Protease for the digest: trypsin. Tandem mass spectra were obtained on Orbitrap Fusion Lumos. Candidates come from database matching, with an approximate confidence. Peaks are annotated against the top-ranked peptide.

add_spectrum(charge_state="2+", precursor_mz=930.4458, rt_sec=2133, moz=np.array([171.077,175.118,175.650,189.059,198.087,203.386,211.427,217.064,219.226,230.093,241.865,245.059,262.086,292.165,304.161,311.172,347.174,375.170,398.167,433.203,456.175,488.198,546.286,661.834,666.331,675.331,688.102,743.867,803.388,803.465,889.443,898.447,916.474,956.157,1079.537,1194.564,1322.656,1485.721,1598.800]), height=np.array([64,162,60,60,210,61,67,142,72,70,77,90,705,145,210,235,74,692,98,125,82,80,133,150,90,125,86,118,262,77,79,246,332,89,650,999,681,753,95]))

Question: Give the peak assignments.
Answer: 175.118 is y1 +R | 304.161 is y2 +E | 433.203 is y3 +E | 546.286 is y4 +I | 675.331 is y5 +E | 803.388 is y6 +Q | 916.474 is y7 +I | 1079.537 is y8 +Y | 1194.564 is y9 +D | 1322.656 is y10 +K | 661.834 is y10^2 | 1485.721 is y11 +Y | 1598.800 is y12 +I | 262.086 is b2 +M(+15.99)N | 375.170 is b3 +I | 666.331 is b5 +YK | 198.087 is b2-CH4SO | 245.059 is b2-NH3 | 311.172 is b3-CH4SO | 347.174 is a3 | 898.447 is precursor-CH4SO^2 | 292.165 is int(YK)

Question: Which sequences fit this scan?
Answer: M(+15.99)NIYKDYIQEIEER - 99%